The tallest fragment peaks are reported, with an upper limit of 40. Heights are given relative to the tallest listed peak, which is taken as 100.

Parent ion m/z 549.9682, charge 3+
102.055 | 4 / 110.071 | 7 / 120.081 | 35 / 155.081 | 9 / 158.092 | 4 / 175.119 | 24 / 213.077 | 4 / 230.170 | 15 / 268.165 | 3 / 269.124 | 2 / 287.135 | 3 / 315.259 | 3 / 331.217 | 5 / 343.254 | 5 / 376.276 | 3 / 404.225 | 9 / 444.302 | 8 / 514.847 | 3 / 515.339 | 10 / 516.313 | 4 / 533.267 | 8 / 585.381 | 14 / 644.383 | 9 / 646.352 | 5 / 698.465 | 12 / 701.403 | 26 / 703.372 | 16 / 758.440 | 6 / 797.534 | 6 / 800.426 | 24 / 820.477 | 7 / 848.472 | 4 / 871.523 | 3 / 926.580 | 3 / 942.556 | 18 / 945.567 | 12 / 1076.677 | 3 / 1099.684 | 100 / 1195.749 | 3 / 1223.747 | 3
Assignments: 175.119 [y1+ +R] | 404.225 [y4+ +AAS] | 533.267 [y5+ +E] | 646.352 [y6+ +L] | 703.372 [y7+ +G] | 800.426 [y8+ +P] | 331.217 [b1+ +(tmt)-T] | 444.302 [b2+ +L] | 515.339 [b3+ +A] | 644.383 [b4+ +E] | 701.403 [b5+ +G] | 848.472 [b6+ +F] | 158.092 [y1-NH3+] | 820.477 [a6+] | 155.081 [int. PG] | 268.165 [int. PGL] | 102.055 [immonium E] | 120.081 [immonium F] | 230.170 [tag ion]
Best hit: (tmt)-TLAEGFPGLEAASR (high)
Modifications: a TMT 6/10/11-plex tag on the N-terminus | Share of listed intensity explained: 51% | Bond coverage: 11 of 13 | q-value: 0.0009 | Protein match: Prominin-2 (PROM2, Q8N271) | Observed mass: 1646.883 Da | Order taken from the database: A11-S13

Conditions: The specimen is from Homo sapiens. Sample details: material: esophageal biopsy; multiplexed: Barrett's esophagus, paired adjacent normal and non-Barrett's control biopsies. Protease for the digest: trypsin. Acquisition instrument: Q Exactive HF-X. Charge deconvolution was applied to those fragments whose charge was readable.